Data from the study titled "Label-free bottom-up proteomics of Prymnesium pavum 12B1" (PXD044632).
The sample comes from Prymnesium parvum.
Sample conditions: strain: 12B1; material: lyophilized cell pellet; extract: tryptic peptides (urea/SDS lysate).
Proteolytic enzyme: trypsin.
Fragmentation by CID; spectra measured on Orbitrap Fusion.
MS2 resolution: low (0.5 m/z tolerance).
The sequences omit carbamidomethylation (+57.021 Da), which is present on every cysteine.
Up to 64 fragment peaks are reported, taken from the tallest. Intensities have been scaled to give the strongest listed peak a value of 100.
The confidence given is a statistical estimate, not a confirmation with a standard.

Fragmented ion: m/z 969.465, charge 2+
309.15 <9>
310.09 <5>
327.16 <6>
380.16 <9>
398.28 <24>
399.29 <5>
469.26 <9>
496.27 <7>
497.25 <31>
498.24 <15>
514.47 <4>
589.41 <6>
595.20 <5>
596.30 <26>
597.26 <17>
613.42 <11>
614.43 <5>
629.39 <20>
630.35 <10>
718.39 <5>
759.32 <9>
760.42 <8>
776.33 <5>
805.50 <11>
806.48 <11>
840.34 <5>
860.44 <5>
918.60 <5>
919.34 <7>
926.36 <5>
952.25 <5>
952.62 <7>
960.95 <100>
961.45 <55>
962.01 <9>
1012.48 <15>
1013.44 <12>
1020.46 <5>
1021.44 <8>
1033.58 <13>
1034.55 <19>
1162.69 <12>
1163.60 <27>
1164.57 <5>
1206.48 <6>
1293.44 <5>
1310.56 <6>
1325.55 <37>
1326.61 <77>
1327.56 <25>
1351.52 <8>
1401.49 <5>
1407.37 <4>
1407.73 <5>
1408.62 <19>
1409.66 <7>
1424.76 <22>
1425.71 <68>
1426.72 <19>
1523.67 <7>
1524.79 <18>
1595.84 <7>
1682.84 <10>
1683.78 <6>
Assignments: 589.41 -> y5, 718.39 -> y6, 805.50 -> y7, 918.60 -> y8, 1033.58 -> y9, 1162.69 -> y10, 1325.55 -> y11, 1424.76 -> y12, 514.47 -> b5, 613.42 -> b6, 776.33 -> b7, 1020.46 -> b9, 1407.73 -> y12-NH3, 327.16 -> b3-NH3, 398.28 -> b4-NH3, 496.27 -> b5-H2O, 497.25 -> b5-NH3, 596.30 -> b6-NH3, 759.32 -> b7-NH3, 960.95 -> p-H2O++, 961.45 -> p-NH3++, 399.29 -> b4-NH3 iso1, 614.43 -> b6 iso1
Possible sequences:
- QQSAVVYEDLSEEELAK [high, 99%]
Mods: none
Calculated mass: 1936.9266 Da
Backbone bonds with an ion: 8 of 16
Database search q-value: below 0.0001
From protein: methionine synthase (AB1Y20_000608, A0AB34K906)
Residues whose order the peaks leave open: Q1-V5, E13-K17